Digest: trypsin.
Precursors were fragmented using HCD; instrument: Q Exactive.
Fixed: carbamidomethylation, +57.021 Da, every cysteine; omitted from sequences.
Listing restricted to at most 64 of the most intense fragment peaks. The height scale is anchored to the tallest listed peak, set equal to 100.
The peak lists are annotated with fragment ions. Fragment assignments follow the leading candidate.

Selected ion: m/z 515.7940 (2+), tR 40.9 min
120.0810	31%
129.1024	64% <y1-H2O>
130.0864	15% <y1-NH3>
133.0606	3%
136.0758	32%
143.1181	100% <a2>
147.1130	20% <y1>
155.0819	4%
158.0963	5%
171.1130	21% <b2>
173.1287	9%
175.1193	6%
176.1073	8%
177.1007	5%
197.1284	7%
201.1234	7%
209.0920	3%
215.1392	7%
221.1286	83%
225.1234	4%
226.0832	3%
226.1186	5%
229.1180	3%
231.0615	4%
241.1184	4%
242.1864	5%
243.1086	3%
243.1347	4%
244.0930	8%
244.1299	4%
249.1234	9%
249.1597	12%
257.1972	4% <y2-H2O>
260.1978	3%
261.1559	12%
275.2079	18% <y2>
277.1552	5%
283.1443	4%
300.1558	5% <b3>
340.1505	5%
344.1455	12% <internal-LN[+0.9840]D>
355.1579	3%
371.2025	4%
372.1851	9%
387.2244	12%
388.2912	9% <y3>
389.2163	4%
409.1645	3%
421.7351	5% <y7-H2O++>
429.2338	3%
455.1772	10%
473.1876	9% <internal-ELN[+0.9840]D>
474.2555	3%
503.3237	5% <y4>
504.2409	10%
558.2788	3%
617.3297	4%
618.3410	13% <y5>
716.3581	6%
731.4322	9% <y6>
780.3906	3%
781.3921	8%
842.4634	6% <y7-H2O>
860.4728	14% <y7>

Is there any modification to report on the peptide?
Yes: deamidation on N5.

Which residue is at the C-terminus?
Residue: lysine (K).

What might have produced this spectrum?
{"GIELN[+0.9840]DIKK": "99%"}

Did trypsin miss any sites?
Cleavage did not occur after K8; the total is 1.